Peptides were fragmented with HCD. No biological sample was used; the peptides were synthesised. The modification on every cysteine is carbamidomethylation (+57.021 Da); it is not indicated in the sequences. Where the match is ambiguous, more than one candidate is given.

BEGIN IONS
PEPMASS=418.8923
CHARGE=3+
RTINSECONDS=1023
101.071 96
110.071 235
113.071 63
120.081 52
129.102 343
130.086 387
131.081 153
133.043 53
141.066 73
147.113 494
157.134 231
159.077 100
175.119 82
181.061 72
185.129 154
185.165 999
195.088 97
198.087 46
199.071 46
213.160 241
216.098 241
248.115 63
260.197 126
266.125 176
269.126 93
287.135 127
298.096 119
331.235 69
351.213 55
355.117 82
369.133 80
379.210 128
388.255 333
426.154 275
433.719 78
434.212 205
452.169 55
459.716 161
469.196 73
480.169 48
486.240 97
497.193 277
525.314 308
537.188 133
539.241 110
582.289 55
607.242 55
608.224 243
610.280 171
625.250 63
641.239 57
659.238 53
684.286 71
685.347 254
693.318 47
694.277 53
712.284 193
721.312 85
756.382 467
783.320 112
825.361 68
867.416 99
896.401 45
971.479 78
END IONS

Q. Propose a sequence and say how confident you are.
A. VLASQACHGAIK - very high, 99%

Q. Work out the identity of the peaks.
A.
101.071  immonium Q
110.071  immonium H
129.102  y1-H2O
130.086  y1-NH3
131.081  int. AS-CO
133.043  immonium C(cam)
141.066  int. AS-H2O
147.113  y1
157.134  int. LA-CO
159.077  int. AS
185.129  int. LA
185.165  a2
195.088  int. HG
198.087  int. SQ-H2O
213.160  b2
216.098  int. SQ
260.197  y2
266.125  int. HGA
269.126  int. ASQ-H2O
287.135  int. ASQ
298.096  int. CH
331.235  y3
355.117  int. CHG
369.133  int. ACH
379.210  int. HGAI
388.255  y4
426.154  int. ACHG
434.212  b8++
486.240  y9++
497.193  int. QACH
525.314  y5
685.347  y6
756.382  y7
867.416  b8
971.479  y9

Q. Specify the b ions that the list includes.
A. b2 and b8.